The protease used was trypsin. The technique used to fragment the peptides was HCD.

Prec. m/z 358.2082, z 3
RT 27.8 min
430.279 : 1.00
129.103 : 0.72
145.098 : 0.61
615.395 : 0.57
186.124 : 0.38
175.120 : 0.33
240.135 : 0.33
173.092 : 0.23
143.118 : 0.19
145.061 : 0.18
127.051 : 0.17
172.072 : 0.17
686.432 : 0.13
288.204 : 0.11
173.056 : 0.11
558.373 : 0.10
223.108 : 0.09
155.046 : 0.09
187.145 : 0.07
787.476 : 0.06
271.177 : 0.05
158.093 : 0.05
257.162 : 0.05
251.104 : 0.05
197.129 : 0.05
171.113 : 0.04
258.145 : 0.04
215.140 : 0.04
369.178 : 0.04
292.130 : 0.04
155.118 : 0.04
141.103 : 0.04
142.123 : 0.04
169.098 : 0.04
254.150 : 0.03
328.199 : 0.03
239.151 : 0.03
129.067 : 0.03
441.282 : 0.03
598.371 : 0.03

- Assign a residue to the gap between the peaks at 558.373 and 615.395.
  The gap comes to 57.022. The residue that fits is glycine (G), residue mass 57.021.

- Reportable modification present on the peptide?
  The answer is no.

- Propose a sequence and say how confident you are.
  {"DGITAGKAALR": "confident, 99%"}

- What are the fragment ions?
  y4 430.28 | TA-CO internal 145.10 | y6 615.40 | GK internal 186.12 | y1 175.12 | TA internal 173.09 | GI-CO internal 143.12 | a2 145.06 | y7 686.43 | y2 288.20 | b2 173.06 | y5 558.37 | b2-H2O 155.05 | IT-CO internal 187.15 | y8 787.48 | y2-NH3 271.18 | y1-NH3 158.09 | AGK internal 257.16 | IT-H2O internal 197.13 | GI internal 171.11 | a3 258.15 | IT internal 215.14 | b4-H2O 369.18 | AGKA internal 328.20 | AG internal 129.07 | y6-NH3 598.37